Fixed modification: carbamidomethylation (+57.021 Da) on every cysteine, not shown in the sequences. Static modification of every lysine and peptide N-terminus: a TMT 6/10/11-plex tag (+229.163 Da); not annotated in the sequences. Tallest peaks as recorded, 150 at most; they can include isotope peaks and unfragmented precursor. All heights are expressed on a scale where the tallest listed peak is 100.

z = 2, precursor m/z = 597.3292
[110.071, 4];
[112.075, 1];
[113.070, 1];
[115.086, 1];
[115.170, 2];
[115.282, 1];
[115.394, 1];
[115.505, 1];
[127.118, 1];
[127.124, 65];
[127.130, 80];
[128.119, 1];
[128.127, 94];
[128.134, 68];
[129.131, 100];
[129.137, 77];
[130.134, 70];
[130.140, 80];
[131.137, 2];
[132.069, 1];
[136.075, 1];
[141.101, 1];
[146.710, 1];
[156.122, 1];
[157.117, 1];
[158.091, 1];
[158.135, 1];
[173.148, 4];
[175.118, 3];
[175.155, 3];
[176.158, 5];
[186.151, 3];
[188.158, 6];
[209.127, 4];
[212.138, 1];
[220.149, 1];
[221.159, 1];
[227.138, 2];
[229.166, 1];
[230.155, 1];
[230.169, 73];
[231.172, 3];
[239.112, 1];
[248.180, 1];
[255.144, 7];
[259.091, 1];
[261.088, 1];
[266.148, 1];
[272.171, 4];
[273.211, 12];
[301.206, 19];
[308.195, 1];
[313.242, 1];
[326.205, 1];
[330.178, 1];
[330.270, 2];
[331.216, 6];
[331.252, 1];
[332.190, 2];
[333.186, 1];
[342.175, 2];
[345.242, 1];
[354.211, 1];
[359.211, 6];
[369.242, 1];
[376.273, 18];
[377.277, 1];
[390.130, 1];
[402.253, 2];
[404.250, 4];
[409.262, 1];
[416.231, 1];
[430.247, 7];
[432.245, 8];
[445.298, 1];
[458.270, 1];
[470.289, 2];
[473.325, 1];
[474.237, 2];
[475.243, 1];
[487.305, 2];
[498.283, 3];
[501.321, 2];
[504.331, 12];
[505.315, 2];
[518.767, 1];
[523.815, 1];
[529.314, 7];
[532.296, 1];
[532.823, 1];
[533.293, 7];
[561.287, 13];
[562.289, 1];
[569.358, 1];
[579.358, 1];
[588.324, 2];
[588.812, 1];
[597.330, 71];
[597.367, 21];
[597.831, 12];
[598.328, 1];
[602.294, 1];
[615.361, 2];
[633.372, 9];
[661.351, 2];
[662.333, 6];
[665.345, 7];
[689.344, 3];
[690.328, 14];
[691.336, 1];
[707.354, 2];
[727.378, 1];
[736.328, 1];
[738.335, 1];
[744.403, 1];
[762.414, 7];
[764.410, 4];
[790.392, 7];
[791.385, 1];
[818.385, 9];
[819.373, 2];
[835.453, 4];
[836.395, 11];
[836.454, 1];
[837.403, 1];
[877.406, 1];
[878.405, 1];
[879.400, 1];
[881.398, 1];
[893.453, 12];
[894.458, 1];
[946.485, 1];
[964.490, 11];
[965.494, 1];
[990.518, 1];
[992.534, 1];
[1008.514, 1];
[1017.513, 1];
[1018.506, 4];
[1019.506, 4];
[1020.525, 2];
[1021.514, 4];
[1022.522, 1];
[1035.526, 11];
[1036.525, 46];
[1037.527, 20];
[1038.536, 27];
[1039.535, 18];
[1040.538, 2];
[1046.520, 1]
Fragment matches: 127.118 = reporter ion, 127.124 = reporter ion, 127.130 = reporter ion, 128.127 = reporter ion, 128.134 = reporter ion, 129.131 = reporter ion, 129.137 = reporter ion, 130.134 = reporter ion, 130.140 = reporter ion, 131.137 = reporter ion, 230.169 = tag ion, 231.172 = tag ion 13C, 331.216 = a1, 359.211 = b1, 376.273 = y1, 377.277 = y1 13C, 402.253 = a2, 430.247 = b2, 487.305 = y2-18, 505.315 = y2, 533.293 = a3, 561.287 = b3, 562.289 = b3 13C, 588.324 = precursor-18^2+, 588.812 = precursor-17^2+, 597.330 = precursor^2+, 597.831 = precursor^2+ 13C, 598.328 = precursor^2+ 13C2, 615.361 = y4-18, 633.372 = y4, 661.351 = a5, 689.344 = b5, 764.410 = y5, 790.392 = a6, 818.385 = b6, 835.453 = y6, 836.454 = y6 13C
Interpretation: EAMAGEK 98%
Elemental formula: C45[13C]8H90N10[15N]2O16S | Precursor error: -7.5 ppm | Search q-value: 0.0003 | Measured neutral mass: 1192.644 Da | Stretches of unproven order: A4-G5

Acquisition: Digestion: trypsin. Fragmentation by HCD.